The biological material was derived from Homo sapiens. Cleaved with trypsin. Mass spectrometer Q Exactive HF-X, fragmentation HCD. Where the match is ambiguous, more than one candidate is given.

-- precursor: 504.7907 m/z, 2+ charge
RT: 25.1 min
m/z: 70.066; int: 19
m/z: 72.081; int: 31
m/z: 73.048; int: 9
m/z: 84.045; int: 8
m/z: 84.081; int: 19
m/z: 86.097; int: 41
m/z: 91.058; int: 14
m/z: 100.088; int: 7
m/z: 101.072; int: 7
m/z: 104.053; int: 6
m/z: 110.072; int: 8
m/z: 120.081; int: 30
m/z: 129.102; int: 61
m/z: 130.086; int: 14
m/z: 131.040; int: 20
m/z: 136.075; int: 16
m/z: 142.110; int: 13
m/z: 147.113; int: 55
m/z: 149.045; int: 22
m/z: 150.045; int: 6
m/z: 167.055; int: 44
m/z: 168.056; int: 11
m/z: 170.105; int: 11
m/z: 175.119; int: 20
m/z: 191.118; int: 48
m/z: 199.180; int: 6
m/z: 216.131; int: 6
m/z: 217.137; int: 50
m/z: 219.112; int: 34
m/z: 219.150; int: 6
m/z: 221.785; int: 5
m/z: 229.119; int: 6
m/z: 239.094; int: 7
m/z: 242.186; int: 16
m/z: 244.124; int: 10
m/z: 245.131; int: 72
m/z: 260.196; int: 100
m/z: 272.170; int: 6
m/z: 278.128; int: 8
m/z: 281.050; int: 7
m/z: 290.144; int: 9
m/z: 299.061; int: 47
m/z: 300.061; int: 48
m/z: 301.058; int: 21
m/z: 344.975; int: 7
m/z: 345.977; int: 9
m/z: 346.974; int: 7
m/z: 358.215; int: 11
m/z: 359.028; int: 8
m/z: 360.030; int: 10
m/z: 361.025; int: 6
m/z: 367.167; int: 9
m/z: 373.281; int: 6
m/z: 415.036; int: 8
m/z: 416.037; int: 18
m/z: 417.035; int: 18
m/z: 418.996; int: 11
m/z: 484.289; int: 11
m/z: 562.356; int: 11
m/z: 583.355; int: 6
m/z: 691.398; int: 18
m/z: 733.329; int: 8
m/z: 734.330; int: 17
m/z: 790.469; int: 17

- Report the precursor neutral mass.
  1007.567 Da, i.e. (m/z − 1.00728) × 2.

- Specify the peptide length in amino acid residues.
  The peptide has 9 residues.

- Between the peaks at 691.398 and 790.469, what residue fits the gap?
  A difference of 99.071 is observed; it matches valine (V), residue mass 99.068.

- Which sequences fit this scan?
  AFVESSKLK
ID confidence: confident
Not ruled out: none

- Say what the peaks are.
  72.08 -> imm V, 84.05 -> imm E-H2O, 84.08 -> imm K-NH3, 86.10 -> imm L/I, 120.08 -> imm F, 129.10 -> y1-H2O, 130.09 -> y1-NH3, 147.11 -> y1, 191.12 -> a2, 219.11 -> b2, 242.19 -> y2-H2O, 260.20 -> y2, 562.36 -> y5, 691.40 -> y6, 790.47 -> y7

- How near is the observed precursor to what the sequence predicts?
  The expected m/z is 504.7898, making the error +1.7 ppm.

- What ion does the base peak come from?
  The annotation at m/z 260.196 is y2, which stands for the last 2 residues (LK), charge 1+.

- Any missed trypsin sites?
  Missed cleavage count: 1; located after K7.